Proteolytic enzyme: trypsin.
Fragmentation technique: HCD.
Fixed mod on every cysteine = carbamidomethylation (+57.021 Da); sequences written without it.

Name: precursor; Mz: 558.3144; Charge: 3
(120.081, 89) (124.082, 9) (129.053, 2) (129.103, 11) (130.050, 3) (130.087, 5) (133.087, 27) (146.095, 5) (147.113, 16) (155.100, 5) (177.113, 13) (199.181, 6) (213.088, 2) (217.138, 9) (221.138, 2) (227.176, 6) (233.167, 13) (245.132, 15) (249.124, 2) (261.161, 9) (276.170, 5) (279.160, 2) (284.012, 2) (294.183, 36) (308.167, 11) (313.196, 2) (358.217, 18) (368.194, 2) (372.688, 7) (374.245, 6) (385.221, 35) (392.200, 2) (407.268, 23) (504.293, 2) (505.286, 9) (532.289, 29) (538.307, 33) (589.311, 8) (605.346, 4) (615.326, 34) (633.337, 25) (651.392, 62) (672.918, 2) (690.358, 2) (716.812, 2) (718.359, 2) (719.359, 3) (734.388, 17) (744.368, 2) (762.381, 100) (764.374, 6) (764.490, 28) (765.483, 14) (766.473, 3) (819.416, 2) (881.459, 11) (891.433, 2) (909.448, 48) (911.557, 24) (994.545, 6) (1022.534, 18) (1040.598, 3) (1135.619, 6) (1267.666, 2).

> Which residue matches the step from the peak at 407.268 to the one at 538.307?
The step is 131.039; methionine (M) has residue mass 131.040 and matches it.

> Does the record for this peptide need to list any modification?
None to report.

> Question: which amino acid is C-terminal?
Lysine, symbol K.

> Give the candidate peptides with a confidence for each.
#1 RLDFTEFLLMIFK (prob. 0.99)

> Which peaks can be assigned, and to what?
[(762.381, "b6"), (120.081, "imm. F"), (651.392, "y5"), (909.448, "b7"), (294.183, "y2"), (385.221, "b3"), (615.326, "b5-H2O"), (538.307, "y4"), (532.289, "b4"), (633.337, "b5"), (407.268, "y3"), (1022.534, "b8"), (358.217, "internal LLM"), (734.388, "a6"), (147.113, "y1"), (245.132, "internal LM"), (233.167, "internal FL-CO"), (129.103, "y1-H2O"), (881.459, "a7"), (308.167, "b5-H2O++"), (261.161, "internal FL"), (217.138, "internal LM-CO"), (505.286, "internal FLLM"), (372.688, "b6-H2O++"), (374.245, "internal FLL"), (994.545, "a8"), (227.176, "internal LL"), (199.181, "internal LL-CO"), (1135.619, "b9"), (276.170, "y2-H2O"), (130.087, "y1-NH3"), (605.346, "a5"), (1040.598, "y8"), (744.368, "b6-H2O"), (392.200, "internal MIF"), (504.293, "a4"), (249.124, "internal FT"), (891.433, "b7-H2O"), (368.194, "b3-NH3")]